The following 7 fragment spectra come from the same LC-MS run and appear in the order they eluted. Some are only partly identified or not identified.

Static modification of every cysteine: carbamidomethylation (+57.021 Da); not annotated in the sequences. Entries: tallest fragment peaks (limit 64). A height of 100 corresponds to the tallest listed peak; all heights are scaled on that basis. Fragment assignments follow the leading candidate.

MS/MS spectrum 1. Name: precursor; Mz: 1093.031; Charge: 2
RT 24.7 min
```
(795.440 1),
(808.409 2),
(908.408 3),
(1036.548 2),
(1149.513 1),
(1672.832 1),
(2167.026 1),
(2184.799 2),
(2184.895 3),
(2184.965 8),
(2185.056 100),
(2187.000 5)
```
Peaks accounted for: nothing assigned
Proposed peptides: not identified
Neutral mass: 2184.047 Da

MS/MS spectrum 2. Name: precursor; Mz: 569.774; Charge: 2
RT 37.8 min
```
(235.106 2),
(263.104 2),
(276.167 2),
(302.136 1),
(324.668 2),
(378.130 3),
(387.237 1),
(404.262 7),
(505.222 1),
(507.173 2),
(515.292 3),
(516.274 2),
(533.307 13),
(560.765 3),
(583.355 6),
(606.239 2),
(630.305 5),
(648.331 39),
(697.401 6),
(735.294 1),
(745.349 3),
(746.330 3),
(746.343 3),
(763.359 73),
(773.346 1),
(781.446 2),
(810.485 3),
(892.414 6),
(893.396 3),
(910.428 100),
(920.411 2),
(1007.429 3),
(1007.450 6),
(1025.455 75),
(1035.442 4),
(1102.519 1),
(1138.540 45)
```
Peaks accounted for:
235.106 int. DF-CO
263.104 int. DF
276.167 y2+
324.668 y5++
378.130 int. DFD
387.237 y3-NH3+
404.262 y3+
507.173 int. FDDE
515.292 y4-H2O+
516.274 y4-NH3+
533.307 y4+
560.765 precursor-H2O++
606.239 b5+
648.331 y5+
745.349 y6-H2O+
746.330 y6-NH3+
763.359 y6+
892.414 y7-H2O+
893.396 y7-NH3+
910.428 y7+
1007.450 y8-H2O+
1025.455 y8+
1138.540 precursor+
Proposed peptides:
* LDFDDEKTR, probability 99%
Monoisotopic mass: 1137.5302 Da; Neutral mass: 1137.533 Da

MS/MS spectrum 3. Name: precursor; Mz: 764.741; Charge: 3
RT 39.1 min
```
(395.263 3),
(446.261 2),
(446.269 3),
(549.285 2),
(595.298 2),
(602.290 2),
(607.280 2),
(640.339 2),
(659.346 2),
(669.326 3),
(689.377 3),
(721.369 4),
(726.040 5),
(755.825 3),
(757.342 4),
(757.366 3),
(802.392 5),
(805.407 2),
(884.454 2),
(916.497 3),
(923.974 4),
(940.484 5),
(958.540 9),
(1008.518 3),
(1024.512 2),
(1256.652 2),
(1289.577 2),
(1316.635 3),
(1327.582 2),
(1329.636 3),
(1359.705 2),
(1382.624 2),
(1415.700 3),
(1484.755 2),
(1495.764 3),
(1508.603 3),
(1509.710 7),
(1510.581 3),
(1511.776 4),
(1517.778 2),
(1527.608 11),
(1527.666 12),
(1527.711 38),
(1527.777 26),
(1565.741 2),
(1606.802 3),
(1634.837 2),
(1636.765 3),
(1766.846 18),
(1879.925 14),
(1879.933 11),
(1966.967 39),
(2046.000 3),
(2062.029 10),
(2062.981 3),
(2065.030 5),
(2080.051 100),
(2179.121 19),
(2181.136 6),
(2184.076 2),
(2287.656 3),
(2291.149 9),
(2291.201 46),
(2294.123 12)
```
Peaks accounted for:
395.263 b4-H2O+
446.261 y4+
802.392 y14++
916.497 y8+
923.974 b16++
940.484 y16++
1359.705 y12+
1766.846 y15+
1879.925 y16+
1966.967 y17+
2062.029 y18-H2O+
2062.981 y18-NH3+
2080.051 y18+
2179.121 y19+
Proposed peptides:
* IVLSLYN(+0.98)EKEADLDKNIGEK, probability 55%
* IVLSLYNEKEADLDKN(+0.98)IGEK, probability 10%
* anything else, probability 35%
The peaks do not settle the modification site.
Neutral mass: 2291.201 Da

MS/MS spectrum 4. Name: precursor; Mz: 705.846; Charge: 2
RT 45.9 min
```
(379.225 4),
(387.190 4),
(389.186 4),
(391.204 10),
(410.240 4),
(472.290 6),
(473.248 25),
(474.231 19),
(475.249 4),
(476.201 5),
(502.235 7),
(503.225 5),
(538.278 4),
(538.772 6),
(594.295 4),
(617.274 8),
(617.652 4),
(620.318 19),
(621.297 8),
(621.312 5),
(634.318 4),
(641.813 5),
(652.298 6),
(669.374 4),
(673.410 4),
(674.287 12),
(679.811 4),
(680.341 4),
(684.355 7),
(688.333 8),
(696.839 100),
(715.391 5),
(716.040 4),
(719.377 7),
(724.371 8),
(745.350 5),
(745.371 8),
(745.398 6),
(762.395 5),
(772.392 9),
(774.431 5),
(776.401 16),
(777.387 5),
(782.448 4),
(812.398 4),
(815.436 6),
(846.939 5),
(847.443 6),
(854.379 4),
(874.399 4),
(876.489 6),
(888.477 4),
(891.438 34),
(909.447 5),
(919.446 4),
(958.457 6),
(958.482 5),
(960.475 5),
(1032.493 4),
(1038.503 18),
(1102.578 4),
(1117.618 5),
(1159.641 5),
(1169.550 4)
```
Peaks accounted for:
473.248 y4+
503.225 b4-NH3+
617.274 b5-H2O+
620.318 y5+
641.813 y11++
674.287 b6-H2O+
696.839 precursor-H2O++
719.377 y6+
776.401 y7+
874.399 y8-NH3+
891.438 y8+
1038.503 y9+
Proposed peptides:
* QPFFN(+0.98)GVFPSNR, probability 85%
* QPFFNGVFPSN(+0.98)R, probability 10%
The peaks do not settle the modification site.
Monoisotopic mass: 1409.6728 Da; Neutral mass: 1409.677 Da

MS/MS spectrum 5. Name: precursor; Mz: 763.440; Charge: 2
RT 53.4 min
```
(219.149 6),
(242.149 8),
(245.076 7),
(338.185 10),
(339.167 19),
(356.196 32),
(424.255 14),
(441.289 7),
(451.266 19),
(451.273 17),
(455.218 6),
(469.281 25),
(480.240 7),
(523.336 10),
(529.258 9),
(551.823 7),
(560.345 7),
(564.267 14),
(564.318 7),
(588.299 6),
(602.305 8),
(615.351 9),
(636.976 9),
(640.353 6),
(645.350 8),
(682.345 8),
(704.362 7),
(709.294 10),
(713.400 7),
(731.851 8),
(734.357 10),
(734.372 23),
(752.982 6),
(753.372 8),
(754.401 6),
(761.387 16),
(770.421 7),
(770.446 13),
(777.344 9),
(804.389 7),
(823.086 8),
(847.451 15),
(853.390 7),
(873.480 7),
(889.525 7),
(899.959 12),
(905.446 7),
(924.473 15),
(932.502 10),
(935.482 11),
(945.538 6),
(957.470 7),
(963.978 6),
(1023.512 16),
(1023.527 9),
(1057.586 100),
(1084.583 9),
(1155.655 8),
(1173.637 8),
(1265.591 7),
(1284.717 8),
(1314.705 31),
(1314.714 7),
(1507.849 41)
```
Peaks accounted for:
242.149 b2+
338.185 b3-H2O+
339.167 b3-NH3+
356.196 b3+
451.266 b4-H2O+
469.281 b4+
564.267 y6+
734.372 y8+
847.451 y9+
1057.586 y11+
1284.717 y13+
Proposed peptides:
* QINIPIIGLTGSN(+0.98)GK, probability 75%
* anything else, probability 25%
Neutral mass: 1524.865 Da

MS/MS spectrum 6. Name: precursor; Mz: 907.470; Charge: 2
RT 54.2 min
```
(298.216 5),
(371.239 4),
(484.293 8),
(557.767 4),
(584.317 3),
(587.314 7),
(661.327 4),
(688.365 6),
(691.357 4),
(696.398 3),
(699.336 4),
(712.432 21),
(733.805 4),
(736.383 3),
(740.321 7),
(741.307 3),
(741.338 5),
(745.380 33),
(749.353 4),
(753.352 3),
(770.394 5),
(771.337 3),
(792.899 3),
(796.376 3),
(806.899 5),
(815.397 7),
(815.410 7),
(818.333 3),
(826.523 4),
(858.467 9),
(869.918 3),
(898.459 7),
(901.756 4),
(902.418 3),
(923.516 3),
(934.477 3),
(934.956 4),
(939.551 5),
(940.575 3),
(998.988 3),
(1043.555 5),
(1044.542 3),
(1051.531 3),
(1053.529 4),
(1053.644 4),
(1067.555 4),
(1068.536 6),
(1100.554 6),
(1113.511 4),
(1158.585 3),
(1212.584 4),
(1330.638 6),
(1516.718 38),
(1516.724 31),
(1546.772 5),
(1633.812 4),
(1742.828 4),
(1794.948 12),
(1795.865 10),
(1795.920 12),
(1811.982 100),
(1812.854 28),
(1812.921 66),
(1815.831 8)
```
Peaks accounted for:
298.216 b3+
371.239 y3+
484.293 b4+
587.314 y5+
688.365 y6+
745.380 y7+
753.352 b7-NH3+
770.394 b7+
806.899 y14-NH3++
815.410 y14++
858.467 y8+
898.459 precursor-H2O++
1044.542 y9+
1051.531 b9-H2O+
1158.585 y10+
1330.638 y12+
1516.718 y13+
Proposed peptides:
* LALWN(+0.98)GNWIGTSEVPR, probability 95%
Monoisotopic mass: 1812.9159 Da; Neutral mass: 1812.925 Da

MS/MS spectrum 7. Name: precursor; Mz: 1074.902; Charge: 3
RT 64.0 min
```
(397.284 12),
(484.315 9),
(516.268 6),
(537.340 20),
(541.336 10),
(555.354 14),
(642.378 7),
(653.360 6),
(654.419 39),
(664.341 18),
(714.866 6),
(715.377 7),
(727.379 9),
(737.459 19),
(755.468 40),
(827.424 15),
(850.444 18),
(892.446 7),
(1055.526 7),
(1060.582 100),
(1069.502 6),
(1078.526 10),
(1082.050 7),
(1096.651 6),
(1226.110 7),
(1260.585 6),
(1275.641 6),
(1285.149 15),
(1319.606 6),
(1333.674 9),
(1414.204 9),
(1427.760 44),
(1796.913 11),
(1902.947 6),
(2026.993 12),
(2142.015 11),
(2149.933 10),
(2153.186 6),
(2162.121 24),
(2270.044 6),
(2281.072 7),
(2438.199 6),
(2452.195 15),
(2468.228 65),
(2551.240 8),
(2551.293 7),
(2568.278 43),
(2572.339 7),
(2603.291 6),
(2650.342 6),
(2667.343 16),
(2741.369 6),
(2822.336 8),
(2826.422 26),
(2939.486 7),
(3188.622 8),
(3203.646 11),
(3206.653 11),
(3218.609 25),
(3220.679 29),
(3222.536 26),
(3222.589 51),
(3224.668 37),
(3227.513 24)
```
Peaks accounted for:
397.284 b4+
484.315 b5+
537.340 b6-H2O+
555.354 b6+
654.419 b7+
664.341 y5+
737.459 b8-H2O+
755.468 b8+
850.444 y7+
1055.526 y19-NH3++
1060.582 y9+
1096.651 b11+
1226.110 y22-NH3++
1285.149 y23++
1427.760 y13+
2468.228 y22+
2551.240 y23-H2O+
2650.342 y24-H2O+
2826.422 y26+
2939.486 y27+
Proposed peptides:
* AVLISAVTPIMVQ(+0.98)NENNPNGVPISVFNDIR, probability 30%
* AVLISAVTPIMVQN(+0.98)ENNPNGVPISVFNDIR, probability 20%
* AVLISAVTPIMVQNENN(+0.98)PNGVPISVFNDIR, probability 20%
* AVLISAVTPIMVQNEN(+0.98)NPNGVPISVFNDIR, probability 15%
* anything else, probability 15%
The peaks do not settle the modification site.
Neutral mass: 3221.684 Da

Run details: Sample species: Chryseobacterium nematophagum. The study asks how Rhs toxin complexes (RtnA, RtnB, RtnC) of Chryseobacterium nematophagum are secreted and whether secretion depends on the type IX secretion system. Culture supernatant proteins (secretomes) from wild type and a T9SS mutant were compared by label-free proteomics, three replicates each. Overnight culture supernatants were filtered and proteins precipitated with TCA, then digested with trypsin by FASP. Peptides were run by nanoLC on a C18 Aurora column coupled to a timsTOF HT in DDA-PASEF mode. Conditions of this sample: material: culture supernatant (secreted proteins); time: overnight culture; extract: TCA precipitation. Digested with trypsin. The measurements were made on timsTOF HT.